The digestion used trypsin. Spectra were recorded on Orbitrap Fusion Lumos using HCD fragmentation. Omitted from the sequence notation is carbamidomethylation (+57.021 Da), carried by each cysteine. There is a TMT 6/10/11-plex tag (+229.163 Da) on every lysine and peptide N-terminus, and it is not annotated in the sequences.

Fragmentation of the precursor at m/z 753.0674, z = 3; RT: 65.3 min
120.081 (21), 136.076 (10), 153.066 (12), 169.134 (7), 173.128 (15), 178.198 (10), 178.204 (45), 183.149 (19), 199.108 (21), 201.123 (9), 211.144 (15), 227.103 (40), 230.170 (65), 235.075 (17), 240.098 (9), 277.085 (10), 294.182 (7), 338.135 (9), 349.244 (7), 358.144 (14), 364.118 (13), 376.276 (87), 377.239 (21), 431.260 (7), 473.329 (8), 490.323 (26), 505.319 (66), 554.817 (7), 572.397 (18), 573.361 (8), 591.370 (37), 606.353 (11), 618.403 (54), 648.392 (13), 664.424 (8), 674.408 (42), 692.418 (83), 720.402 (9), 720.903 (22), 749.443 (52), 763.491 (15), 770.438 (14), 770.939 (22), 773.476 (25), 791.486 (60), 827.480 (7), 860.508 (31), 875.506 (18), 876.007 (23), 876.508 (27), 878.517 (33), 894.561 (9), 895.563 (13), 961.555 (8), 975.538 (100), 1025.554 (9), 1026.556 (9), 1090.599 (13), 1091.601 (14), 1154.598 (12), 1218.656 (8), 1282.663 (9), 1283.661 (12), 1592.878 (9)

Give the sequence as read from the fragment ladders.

A precursor at m/z 753.0674 with charge 3+ means a neutral mass of 2256.180 Da.

y series, C-terminal residue first, counted from water plus a proton (19.018):
y1 376.276: +357.258 = K(+229.16)
y2 505.319: +129.043 = E
y3 618.403: +113.084 = L/I
y4 749.443: +131.040 = M
y6 975.538: +226.095 = a gap, perhaps E + P
MH+ minus the last y ion: 1281.65 = a gap (residues unknown)

b ladder, read from the N-terminal end, beginning with a proton (1.007):
b1 377.239: +376.232 = F with the terminal +229.16
b2 490.323: +113.084 = L/I
b3 591.370: +101.047 = T
b4 692.418: +101.048 = T
b5 791.486: +99.068 = V
b6 878.517: +87.031 = S
b7 1025.554: +147.037 = M(+15.99)
b8 1154.598: +129.044 = E
b9 1282.663: +128.065 = Q

What the steps support is FLTTVSM(+15.99)EQ[226.095]MLEK; they leave the rest open. Any L could be I.

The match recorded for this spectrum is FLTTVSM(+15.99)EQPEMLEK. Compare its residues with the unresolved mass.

The gap of 226.095 is PE, calculated 226.095.
Calculated mass 2256.179 Da; observed 2256.180 Da.

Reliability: 99%
Assignments: 376.276: y1; 505.319: y2; 618.403: y3; 749.443: y4; 975.538: y6; 377.239: b1; 490.323: b2; 591.370: b3; 692.418: b4; 791.486: b5; 878.517: b6; 1025.554: b7; 1154.598: b8; 1282.663: b9; 573.361: b3-H2O; 674.408: b4-H2O; 773.476: b5-H2O; 860.508: b6-H2O; 961.555: b7-CH4SO; 1090.599: b8-CH4SO; 1218.656: b9-CH4SO; 349.244: a1; 664.424: a4; 763.491: a5; 173.128: internal TV-CO; 199.108: internal PE-CO; 201.123: internal TV; 227.103: internal PE; 235.075: internal SM(+15.99); 277.085: internal M(+15.99)E; 358.144: internal PEM; 364.118: internal SM(+15.99)E; 120.081: imm(F); 230.170: intact tag; 1026.556: b7 M+1; 1091.601: b8-CH4SO M+1; 1283.661: b9 M+1